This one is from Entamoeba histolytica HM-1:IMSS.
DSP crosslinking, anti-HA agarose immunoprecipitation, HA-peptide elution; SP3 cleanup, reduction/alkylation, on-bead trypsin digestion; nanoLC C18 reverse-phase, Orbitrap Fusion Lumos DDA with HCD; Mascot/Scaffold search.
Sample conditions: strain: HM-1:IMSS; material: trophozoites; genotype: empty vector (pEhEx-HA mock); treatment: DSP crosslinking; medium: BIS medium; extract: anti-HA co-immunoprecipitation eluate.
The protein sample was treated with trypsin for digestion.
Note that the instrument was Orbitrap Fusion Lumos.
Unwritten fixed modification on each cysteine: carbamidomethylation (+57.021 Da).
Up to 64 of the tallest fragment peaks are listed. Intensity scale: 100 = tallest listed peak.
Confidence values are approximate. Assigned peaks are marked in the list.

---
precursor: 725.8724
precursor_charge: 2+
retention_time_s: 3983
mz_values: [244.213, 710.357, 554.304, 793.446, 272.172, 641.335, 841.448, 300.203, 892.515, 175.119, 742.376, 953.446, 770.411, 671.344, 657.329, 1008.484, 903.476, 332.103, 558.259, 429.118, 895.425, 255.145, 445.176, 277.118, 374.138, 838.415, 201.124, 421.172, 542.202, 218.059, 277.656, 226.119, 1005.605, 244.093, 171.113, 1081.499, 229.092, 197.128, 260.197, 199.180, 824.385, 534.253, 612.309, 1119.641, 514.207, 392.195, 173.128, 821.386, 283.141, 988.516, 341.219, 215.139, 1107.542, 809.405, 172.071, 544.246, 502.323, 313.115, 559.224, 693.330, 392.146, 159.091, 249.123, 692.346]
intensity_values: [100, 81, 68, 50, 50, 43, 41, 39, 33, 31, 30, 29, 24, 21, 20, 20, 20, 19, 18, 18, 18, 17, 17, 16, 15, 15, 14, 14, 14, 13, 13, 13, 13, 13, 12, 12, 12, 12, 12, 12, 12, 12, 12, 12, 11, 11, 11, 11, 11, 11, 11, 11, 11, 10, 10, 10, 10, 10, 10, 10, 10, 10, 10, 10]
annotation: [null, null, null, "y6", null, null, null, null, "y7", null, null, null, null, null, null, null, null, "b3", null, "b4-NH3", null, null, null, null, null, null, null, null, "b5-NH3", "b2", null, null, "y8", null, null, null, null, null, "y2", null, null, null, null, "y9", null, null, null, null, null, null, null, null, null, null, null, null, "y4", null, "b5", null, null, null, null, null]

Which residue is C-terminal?
Lysine [K].

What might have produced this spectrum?
CGNNLVYQELLK, probability 0.99

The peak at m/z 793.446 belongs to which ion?
Peak m/z 793.446 -> y6: the last 6 residues (YQELLK), charge 1+.

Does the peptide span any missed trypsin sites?
Missed cleavages: none.

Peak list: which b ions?
b2, b3 and b5.

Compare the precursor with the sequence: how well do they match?
Error in ppm: +1.1 (calculated m/z 725.8716).